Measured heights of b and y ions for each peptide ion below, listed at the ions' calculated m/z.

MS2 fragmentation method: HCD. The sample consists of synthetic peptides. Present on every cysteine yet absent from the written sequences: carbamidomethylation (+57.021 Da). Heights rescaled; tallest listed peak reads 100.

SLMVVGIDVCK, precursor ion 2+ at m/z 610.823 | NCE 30
147.113 4 y1
201.123 52 b2
307.143 27 y2
332.164 54 b3
395.710 3 y7^2
406.212 13 y3
431.232 23 b4
521.239 17 y4
530.301 3 b5
634.323 8 y5
691.344 84 y6
790.413 100 y7
889.481 47 y8
1020.522 35 y9

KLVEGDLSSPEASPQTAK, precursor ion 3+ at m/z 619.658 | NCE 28
147.113 2 y1
218.150 1 y2
272.658 3 y5^2
316.174 1 y6^2
319.198 3 y3
341.255 3 b3
421.735 2 b8^2
464.740 100 y9^2
470.297 3 b4
508.256 10 y10^2
544.309 21 y5
578.298 2 b11^2
613.817 2 b12^2
631.341 19 y6
642.346 13 b6
702.378 36 y7
755.430 12 b7
831.421 19 y8
842.462 12 b8
928.473 35 y9
929.494 48 b9
1015.505 2 y10
1102.537 1 y11
1155.589 3 b11

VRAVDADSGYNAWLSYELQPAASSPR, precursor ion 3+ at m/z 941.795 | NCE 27
175.119 4 y1
272.172 7 y2
343.185 4 y7^2
359.204 7 y3
426.282 3 b4
446.236 12 y4
517.273 8 y5
541.309 6 b5
574.770 4 b11^2
588.310 3 y6
610.289 14 b12^2
612.346 2 b6
685.363 100 y7
703.328 10 b13^2
727.373 5 b7
759.870 5 b14^2
803.386 4 b15^2
813.421 29 y8
871.427 5 b9
926.505 24 y9
949.439 4 b17^2
1005.489 2 y18^2
1005.981 2 b18^2
1034.490 6 b10
1049.005 4 y19^2
1055.548 17 y10
1148.533 7 b11
1218.611 12 y11
1219.570 30 b12
1305.643 24 y12
1405.650 11 b13
1418.727 7 y13
1518.734 6 b14
1604.807 2 y14
1605.766 4 b15

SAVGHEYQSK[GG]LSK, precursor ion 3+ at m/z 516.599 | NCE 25
147.113 2 y1
159.076 23 b2
234.145 6 y2
258.145 3 b3
338.703 3 y5^2
347.229 5 y3
436.698 3 b8^2
480.215 1 b9^2
484.264 1 y7^2
581.268 2 b6
589.367 4 y4
601.283 1 b10^2
617.315 7 y9^2
645.826 33 y10^2
657.826 2 b11^2
676.399 18 y5
695.360 100 y11^2
701.341 2 b12^2
730.878 13 y12^2
744.331 4 b7
804.457 3 y6
872.390 3 b8
967.521 3 y7
1096.563 2 y8

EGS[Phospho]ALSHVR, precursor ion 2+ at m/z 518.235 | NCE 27
175.119 17 y1
187.071 2 b2
249.643 2 y4^2
274.187 19 y2
306.185 7 y5^2
341.703 9 y6^2
354.070 3 b3
411.246 27 y3
425.203 5 y7^2
453.713 3 y8^2
498.278 100 y4
611.362 37 y5
682.399 15 y6
849.398 2 y7

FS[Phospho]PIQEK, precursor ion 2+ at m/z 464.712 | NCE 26
147.113 8 y1
276.155 6 y2
307.679 14 y5^2
315.074 45 b2
404.214 16 y3
517.298 14 y4
525.211 2 b4
614.351 100 y5
781.349 13 y6

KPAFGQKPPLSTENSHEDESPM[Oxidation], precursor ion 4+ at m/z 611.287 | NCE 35
166.053 42 y1
226.155 11 b2
263.106 100 y2
297.192 5 b3
350.138 5 y3
427.748 16 b8^2
444.261 5 b4
461.254 3 b13^3
476.274 5 b9^2
532.816 8 b10^2
573.965 1 b16^3
576.332 3 b11^2
605.268 3 y16^3
616.979 8 b17^3
629.341 26 b6
655.322 18 b18^3
691.377 2 b13^2
698.336 24 b19^3
727.347 13 b20^3
748.399 3 b14^2
757.436 23 b7
791.915 7 b15^2
860.444 4 b16^2

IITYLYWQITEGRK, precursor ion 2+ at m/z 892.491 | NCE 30
147.113 1 y1
227.175 34 b2
303.214 2 y2
328.223 29 b3
360.235 12 y3
489.278 6 y4
491.286 30 b4
509.277 2 y8^2
590.326 31 y5
590.809 10 y9^2
604.370 13 b5
647.351 13 y10^2
703.410 25 y6
728.883 18 y11^2
767.434 8 b6
779.407 50 y12^2
831.468 44 y7
835.949 14 y13^2
953.513 3 b7
1017.548 77 y8
1081.572 3 b8
1180.611 100 y9
1293.695 40 y10
1456.758 17 y11
1557.806 33 y12

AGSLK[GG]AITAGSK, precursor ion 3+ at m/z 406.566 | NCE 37
129.066 25 b2
147.113 40 y1
216.098 20 b3
232.129 2 y5^2
234.145 39 y2
291.166 78 y3
329.182 4 b4
362.203 64 y4
463.251 100 y5
571.320 8 b5
576.335 22 y6
642.357 13 b6
647.372 29 y7
889.510 5 y8

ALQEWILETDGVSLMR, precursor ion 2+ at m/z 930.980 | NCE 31
175.119 9 y1
185.128 10 b2
306.159 3 y2
313.187 17 b3
419.243 2 y3
442.230 22 b4
506.276 17 y4
628.309 24 b5
662.365 33 y6
741.393 17 b6
777.392 17 y7
854.477 6 b7
878.440 39 y8
983.520 3 b8
1007.483 55 y9
1120.567 100 y10
1233.651 60 y11
1419.730 27 y12
1548.773 14 y13

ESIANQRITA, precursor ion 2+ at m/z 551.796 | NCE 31
191.103 15 y2
217.082 18 b2
330.166 6 b3
460.288 12 y4
588.346 21 y5
702.389 60 y6
773.426 100 y7
799.406 6 b7
886.510 18 y8

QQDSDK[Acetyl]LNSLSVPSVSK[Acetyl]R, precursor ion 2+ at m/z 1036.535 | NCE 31
175.119 7 y1
257.124 2 b2
345.224 2 y2
372.151 2 b3
432.257 11 y3
574.210 6 b5
618.357 1 y5
715.410 100 y6
744.316 3 b6
814.478 14 y7
857.400 2 b7
901.510 27 y8
1014.594 10 y9
1101.626 17 y10
1215.669 33 y11
1328.753 14 y12
1498.859 6 y13
1613.886 2 y14
1815.945 2 y16

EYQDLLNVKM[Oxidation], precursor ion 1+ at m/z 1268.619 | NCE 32
166.053 7 y1
293.113 6 b2
294.148 63 y2
393.217 29 y3
421.172 19 b3
507.260 58 y4
536.199 73 b4
620.344 31 y5
649.283 100 b5
733.428 19 y6
762.367 57 b6
876.410 35 b7
975.478 69 b8
976.513 5 y8
1103.573 6 b9